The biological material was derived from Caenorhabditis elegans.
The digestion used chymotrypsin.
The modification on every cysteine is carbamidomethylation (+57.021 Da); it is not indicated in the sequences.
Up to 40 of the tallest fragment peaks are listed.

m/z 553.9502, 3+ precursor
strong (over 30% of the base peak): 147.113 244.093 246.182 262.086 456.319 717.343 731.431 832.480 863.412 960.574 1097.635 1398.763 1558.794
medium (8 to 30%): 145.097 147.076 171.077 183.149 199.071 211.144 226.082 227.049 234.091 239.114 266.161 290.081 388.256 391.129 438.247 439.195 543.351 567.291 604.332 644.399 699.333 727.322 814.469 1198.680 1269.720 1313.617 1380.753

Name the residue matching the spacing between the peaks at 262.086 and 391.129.
The spacing comes out at 129.043. That corresponds to glutamate (E), residue mass 129.043.

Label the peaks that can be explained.
y1 = 147.113; int. PI-CO = 183.149; int. PI = 211.144; a2 = 234.091; int. TH = 239.114; y2 = 246.182; b2 = 262.086; int. HK = 266.161; int. CE = 290.081; b3 = 391.129; int. ATHK = 438.247; int. EATH = 439.195; y4 = 456.319; y5 = 543.351; y6 = 644.399; y7 = 731.431; y8-H2O = 814.469; y8 = 832.480; y9 = 960.574; y10 = 1097.635; y11 = 1198.680; y12 = 1269.720; y13-H2O = 1380.753; y13 = 1398.763; y14 = 1558.794

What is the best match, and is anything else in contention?
* TCEATHKTSTSPIVK (prob. 99%)

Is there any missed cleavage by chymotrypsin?
None present.

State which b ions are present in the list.
b2 and b3.

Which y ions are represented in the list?
y1, y2, y4, y5, y6, y7, y8, y9, y10, y11, y12, y13 and y14.

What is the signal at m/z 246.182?
The identity of the m/z 246.182 peak is y2: the last 2 residues (VK), charge 1+.